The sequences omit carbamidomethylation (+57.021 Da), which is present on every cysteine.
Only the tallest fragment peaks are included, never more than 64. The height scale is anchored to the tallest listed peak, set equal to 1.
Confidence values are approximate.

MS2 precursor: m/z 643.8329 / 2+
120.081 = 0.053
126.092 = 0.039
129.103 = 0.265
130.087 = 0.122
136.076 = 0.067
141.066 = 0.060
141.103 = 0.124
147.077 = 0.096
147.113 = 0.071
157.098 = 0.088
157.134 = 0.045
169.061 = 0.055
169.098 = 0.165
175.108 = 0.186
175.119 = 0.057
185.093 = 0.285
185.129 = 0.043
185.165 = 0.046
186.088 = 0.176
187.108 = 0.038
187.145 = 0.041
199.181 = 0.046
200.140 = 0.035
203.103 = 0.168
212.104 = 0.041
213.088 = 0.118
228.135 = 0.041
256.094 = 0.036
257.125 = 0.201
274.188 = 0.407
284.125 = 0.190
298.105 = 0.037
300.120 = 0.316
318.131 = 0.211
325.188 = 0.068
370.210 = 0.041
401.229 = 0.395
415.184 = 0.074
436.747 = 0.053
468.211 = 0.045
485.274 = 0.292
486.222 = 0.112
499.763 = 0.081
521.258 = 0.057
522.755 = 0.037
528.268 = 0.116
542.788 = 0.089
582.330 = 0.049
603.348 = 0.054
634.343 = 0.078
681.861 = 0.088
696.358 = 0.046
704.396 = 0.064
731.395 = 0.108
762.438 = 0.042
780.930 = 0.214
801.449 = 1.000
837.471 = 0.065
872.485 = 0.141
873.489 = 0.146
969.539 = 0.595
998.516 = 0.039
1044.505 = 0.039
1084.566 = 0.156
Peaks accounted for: 175.119 y1 +R, 274.188 y2 +V, 603.348 y5 +TLD, 704.396 y6 +T, 801.449 y7 +P, 401.229 y7^2, 872.485 y8 +A, 436.747 y8^2, 969.539 y9 +P, 485.274 y9^2, 1084.566 y10 +D, 542.788 y10^2, 203.103 b2 +TT, 318.131 b3 +D, 415.184 b4 +P, 486.222 b5 +A, 185.093 b2-18, 300.120 b3-18, 468.211 b5-18, 175.108 a2, 141.103 internal PA-28, 169.098 internal PA, 213.088 internal DP, 284.125 internal DPA, 528.268 internal PTTLD, 873.489 y8 isotope
Rank 1: TTDPAPTTLDVR (confidence 99%)
PTMs: none | Theoretical neutral mass: 1285.6514 Da | Precursor error: -0.1 ppm | Explained intensity: 67% | Backbone bonds with an ion: 8 of 11 | Neutral mass: 1285.651 Da

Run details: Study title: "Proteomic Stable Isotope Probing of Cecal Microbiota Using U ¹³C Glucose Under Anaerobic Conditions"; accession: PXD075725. Conditions of this sample: organism: mouse cecal microbiota; treatment: 100% U-13C glucose labelling; medium: deoxygenated M9 medium with 0.3 g/L sodium thioglycolate; setting: anaerobic incubation. Peptides were generated by digestion with trypsin. These are HCD spectra acquired on Orbitrap Fusion Lumos.